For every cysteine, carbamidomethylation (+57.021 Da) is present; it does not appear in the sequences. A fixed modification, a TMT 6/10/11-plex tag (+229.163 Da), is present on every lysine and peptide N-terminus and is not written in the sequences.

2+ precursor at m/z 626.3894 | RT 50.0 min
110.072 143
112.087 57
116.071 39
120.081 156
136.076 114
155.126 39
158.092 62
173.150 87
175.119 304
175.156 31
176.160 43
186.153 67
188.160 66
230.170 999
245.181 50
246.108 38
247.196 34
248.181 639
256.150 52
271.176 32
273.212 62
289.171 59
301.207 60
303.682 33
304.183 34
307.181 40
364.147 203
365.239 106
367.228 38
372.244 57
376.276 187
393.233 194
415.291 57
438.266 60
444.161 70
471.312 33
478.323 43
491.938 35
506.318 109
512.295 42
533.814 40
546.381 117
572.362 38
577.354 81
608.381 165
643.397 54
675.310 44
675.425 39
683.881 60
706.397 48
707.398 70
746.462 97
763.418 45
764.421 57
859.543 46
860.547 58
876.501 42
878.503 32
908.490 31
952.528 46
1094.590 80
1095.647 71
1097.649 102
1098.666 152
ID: YLAEGLK
Assignment confidence: confident
Modified residues: only the fixed ones; Elemental formula: C53[13C]8H100N10[15N]2O15; Intensity explained: 37%; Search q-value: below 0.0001; Precursor neutral mass: 1250.764 Da; Order not fixed by the main ion series: none
Fragment annotation: {"230.170": "intact tag", "393.233": "b1", "376.276": "y1", "546.381": "y3", "136.076": "Y immonium", "506.318": "b2", "365.239": "a1", "746.462": "y5", "577.354": "b3", "706.397": "b4", "859.543": "y6", "763.418": "b5", "478.323": "a2", "876.501": "b6", "675.425": "y4"}

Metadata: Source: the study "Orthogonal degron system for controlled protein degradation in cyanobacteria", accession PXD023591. The sample was taken from Synechococcus elongatus PCC 7942 = FACHB-805. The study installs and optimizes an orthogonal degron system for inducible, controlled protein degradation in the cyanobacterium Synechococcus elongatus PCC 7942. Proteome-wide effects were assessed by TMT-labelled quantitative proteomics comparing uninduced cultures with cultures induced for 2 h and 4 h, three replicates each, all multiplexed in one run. Experimental condition: strain: PCC 7942; method: TMT labelling, nanoLC-MS/MS Q Exactive HF-X, HCD DDA; mixed conditions: uninduced, 2 h induced, 4 h induced degron system (3 replicates each). Digestion enzyme: trypsin.